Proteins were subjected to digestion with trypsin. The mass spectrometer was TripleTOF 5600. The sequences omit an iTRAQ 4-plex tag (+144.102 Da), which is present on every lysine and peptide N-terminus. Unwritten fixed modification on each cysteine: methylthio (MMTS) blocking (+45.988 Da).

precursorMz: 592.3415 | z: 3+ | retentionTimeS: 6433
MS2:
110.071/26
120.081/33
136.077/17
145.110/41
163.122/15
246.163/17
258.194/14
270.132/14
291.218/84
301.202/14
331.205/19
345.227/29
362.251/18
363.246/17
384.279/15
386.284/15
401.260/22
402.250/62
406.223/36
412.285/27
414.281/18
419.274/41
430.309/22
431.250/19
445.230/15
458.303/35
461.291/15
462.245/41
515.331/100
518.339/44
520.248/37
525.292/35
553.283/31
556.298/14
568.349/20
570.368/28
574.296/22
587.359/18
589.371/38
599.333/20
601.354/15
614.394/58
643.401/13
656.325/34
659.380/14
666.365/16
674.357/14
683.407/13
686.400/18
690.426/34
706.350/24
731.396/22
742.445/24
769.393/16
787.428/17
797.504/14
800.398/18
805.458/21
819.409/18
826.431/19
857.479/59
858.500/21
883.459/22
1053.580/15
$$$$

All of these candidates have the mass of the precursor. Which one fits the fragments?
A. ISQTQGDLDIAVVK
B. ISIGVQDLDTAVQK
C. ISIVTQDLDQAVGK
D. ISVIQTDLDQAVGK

Selected: B, ISIGVQDLDTAVQK. Matches among the b and y ions: 4 for A, 13 for B, 5 for C and 5 for D.

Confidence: 99%
Peaks accounted for: b4 at 515.331 | y1 at 291.218 | y2-17 at 402.250 | b7 at 857.479 | b5 at 614.394 | y3 at 518.339 | whole tag at 145.110 | y2 at 419.274 | y4 at 589.371 | b3 at 458.303 | y5 at 690.426 | b2 at 345.227 | b6 at 742.445 | y2-18 at 401.260 | a3 at 430.309 | y6 at 805.458 | y6-18 at 787.428 | b1 at 258.194